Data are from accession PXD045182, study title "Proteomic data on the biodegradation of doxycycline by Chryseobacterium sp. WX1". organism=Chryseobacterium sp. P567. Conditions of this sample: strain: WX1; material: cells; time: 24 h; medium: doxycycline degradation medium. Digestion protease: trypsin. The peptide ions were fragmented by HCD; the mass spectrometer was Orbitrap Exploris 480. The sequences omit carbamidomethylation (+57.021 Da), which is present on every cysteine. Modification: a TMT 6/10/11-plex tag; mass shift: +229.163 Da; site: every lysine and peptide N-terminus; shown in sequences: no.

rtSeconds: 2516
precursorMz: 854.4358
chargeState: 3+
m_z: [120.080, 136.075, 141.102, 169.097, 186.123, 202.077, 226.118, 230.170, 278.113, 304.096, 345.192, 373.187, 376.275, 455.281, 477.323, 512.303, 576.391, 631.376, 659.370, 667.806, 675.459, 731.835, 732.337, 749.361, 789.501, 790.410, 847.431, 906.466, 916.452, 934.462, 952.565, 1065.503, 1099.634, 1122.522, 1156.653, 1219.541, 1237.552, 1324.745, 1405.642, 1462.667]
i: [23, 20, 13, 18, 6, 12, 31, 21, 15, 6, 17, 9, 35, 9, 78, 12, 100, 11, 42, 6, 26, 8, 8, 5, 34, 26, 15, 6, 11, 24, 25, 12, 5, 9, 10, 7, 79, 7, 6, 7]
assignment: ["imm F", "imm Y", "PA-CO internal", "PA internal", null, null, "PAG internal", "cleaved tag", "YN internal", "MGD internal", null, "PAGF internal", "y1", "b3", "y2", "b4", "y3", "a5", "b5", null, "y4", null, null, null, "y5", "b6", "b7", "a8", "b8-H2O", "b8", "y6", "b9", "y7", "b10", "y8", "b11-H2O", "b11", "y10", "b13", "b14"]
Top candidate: GPAGFMGSMGDPAGFYNVVTK (99%)
Calculated mass: 2560.2860 Da
Precursor mass error: -0.2 ppm
Explained intensity: 92%
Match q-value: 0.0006
Observed mass: 2560.286 Da